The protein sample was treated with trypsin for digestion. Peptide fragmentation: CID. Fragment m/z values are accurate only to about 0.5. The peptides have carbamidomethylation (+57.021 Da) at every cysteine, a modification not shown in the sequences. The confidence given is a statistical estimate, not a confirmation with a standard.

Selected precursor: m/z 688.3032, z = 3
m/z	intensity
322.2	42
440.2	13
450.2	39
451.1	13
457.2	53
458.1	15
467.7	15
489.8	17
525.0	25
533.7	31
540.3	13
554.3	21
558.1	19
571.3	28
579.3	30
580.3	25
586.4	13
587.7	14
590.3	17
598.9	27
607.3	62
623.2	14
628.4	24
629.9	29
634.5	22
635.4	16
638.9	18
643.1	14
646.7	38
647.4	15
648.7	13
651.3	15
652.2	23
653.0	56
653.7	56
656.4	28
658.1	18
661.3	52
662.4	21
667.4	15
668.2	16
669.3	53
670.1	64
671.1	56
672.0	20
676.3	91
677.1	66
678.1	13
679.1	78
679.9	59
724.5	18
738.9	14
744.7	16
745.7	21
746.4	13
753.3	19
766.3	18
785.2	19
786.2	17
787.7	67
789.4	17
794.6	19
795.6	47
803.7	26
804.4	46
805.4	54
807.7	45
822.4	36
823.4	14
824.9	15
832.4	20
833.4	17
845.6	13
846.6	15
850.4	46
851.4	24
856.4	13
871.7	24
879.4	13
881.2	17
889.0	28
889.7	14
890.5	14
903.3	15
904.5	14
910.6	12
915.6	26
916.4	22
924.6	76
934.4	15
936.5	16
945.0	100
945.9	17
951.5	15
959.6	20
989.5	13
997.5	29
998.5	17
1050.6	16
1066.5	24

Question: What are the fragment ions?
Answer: y2 +FR at 322.2, y3 +Q at 450.2, y4 +E at 579.3, y6 +EN at 822.4, y7 +E at 951.5, y8 +D at 1066.5, y8++ at 533.7, y9++ +F at 607.3, y11++ +EY at 753.3, y14++ +GLT at 889.0, y15++ +A at 924.6, b5 at 457.2, b8 +TEY at 850.4, b9 +F at 997.5, b14++ at 807.7, b16++ +QF at 945.0, y3 13C at 451.1, b5 13C at 458.1, y6 13C at 823.4, b8 13C at 851.4, b9 13C at 998.5

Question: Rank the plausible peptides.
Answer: SQAGLTEYFDEENEQFR (99%)

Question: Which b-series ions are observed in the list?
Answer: b5, b8, b9, b14 and b16.

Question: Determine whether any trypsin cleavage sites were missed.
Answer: Missed cleavages: none.